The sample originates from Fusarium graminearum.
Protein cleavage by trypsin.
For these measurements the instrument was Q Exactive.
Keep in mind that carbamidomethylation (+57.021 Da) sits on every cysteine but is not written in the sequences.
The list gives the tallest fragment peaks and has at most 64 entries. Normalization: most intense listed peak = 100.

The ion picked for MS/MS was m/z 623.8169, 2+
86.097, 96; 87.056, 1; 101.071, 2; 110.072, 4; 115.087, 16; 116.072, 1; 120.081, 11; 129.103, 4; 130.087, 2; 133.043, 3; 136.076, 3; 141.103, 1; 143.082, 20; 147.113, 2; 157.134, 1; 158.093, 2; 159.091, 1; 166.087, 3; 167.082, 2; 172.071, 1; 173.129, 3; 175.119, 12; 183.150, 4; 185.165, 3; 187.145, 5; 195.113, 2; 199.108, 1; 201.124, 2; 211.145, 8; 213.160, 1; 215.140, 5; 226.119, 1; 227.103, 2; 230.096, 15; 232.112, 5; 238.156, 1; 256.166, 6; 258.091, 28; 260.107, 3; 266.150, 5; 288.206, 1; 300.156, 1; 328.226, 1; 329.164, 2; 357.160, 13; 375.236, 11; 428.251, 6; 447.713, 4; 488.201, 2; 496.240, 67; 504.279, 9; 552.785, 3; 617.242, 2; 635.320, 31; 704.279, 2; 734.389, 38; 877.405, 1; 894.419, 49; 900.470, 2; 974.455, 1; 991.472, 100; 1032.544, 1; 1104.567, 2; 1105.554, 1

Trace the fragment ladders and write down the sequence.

The 2+ precursor at m/z 623.8169 corresponds to a neutral mass of 1245.619 Da.

Starting from water plus a proton (19.018), the y series reads from the C-terminus:
y1 175.119: +156.101 = R
y2 288.206: +113.087 = L/I
y3 375.236: +87.030 = S
y4 504.279: +129.043 = E
y5 635.320: +131.041 = M
y6 734.389: +99.069 = V
y7 894.419: +160.030 = C(+57.02)
y8 991.472: +97.053 = P
Spacing between the final y ion and MH+: 255.15 = a mass that would fit R + V

b-ion series, N-terminus onward, starting at 1.007 (a proton):
b2 143.082: +142.075 = tentatively A + A
b3 256.166: +113.084 = L/I

The steps fix <gap 142.075>LPCVMESLR, where a mass stands for residues that they leave open. I and L are not distinguished.

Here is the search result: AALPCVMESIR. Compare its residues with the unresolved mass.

The gap of 142.075 is AA, calculated 142.074.
Peptide mass: 1245.621 Da (calculated).

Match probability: 0.99
Explained peaks:
ion	m/z
y8	991.472
imm L/I	86.097
y8++	496.240
y7	894.419
y6	734.389
y5	635.320
int PC	258.091
b2	143.082
a2	115.087
int PC-CO	230.096
int PCV	357.160
y1	175.119
y3	375.236
y4	504.279
int LP	211.145
b3	256.166
int CV-CO	232.112
int LP-CO	183.150
y7++	447.713
int SI-CO	173.129
imm C(cam)	133.043
y9++	552.785
int CV	260.107
int PCVM	488.201
int SI	201.124
int PCVMES	704.279
int PCVME	617.242
y1-NH3	158.093
y8-NH3	974.455
b3-H2O	238.156
y2	288.206